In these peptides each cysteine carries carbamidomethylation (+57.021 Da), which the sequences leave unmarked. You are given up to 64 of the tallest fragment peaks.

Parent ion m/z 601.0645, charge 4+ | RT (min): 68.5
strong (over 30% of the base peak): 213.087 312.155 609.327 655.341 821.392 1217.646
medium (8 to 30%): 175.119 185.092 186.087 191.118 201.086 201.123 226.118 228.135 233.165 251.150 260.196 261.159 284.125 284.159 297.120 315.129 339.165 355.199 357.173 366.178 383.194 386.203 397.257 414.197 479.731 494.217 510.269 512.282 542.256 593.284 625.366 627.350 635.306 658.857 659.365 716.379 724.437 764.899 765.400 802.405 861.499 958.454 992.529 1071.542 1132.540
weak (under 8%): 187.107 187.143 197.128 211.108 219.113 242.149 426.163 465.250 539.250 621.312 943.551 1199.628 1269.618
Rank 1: GGAEVQIFAPDVPQMHVIDHIK
Confidence: 0.99
Mods: none; Formula: C108H169N29O31S; Monoisotopic mass: 2400.2260 Da; Intensity explained: 76%; Backbone bonds with an ion: 17 of 21; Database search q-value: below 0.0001; Measured neutral mass: 2400.229 Da
Fragment ions:
185.09	int PD-CO
186.09	b3
191.12	int FA-CO
197.13	int VP
201.09	int AE
213.09	int PD
219.11	int FA
226.12	int PQ
228.14	int VQ
233.17	int IF-CO
242.15	y6+++
251.15	int HI
260.20	y2
261.16	int IF
284.13	int APD
297.12	b4-H2O
312.16	int PDV
315.13	b4
366.18	int IDH
383.19	int APDV
386.20	a5
397.26	y3
414.20	b5
494.22	int PQMH
510.27	y13+++
512.28	y4
542.26	b6
593.28	int PQMHV
609.33	y10++
625.37	y5
655.34	b7
658.86	y11++
716.38	y12++
724.44	y6
764.90	y13++
765.40	y13++ iso1
802.41	b8
861.50	y7
992.53	y8
1199.63	y10-H2O
1217.65	y10

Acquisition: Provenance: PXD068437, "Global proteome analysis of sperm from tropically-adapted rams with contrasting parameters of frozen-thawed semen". The origin of the sample is Ovis aries. Sample details: strain: hair sheep. Digestion enzyme: trypsin. Spectra from Q Exactive Plus.